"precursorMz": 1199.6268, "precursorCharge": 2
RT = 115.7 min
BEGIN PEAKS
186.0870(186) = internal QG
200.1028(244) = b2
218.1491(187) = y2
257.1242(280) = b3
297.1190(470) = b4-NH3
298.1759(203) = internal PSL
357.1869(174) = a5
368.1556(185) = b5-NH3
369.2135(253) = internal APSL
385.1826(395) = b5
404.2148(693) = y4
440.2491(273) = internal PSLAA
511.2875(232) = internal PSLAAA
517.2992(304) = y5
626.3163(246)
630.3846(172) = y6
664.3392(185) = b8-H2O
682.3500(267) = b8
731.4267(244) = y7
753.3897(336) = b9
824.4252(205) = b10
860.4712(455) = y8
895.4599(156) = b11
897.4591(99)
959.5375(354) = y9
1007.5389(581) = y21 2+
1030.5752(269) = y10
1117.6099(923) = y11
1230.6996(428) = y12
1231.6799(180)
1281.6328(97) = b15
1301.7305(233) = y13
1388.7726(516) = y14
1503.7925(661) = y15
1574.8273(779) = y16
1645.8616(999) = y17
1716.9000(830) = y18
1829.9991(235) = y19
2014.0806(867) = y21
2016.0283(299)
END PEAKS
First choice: AQGGAPSLAAADSAISAVETLIGEKA (confidence 0.99)
Modifications: none
Molecular formula: C102H172N28O38
Monoisotopic mass: 2397.2387 Da
Share of listed intensity explained: 94%
Protein match: Alanine--tRNA ligase (alaS, A1AZL6)
Location: 860-885
Precursor neutral mass: 2397.239 Da
Order not shown by the fragments: A1-Q2, G4-A5, P6-S7, G23-E24, K25-A26

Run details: Sample origin: Paracoccus denitrificans SD1. Sample conditions: material: cells. The proteins underwent trypsin digestion. Fragment spectra were generated by HCD and measured on Orbitrap Exploris 480.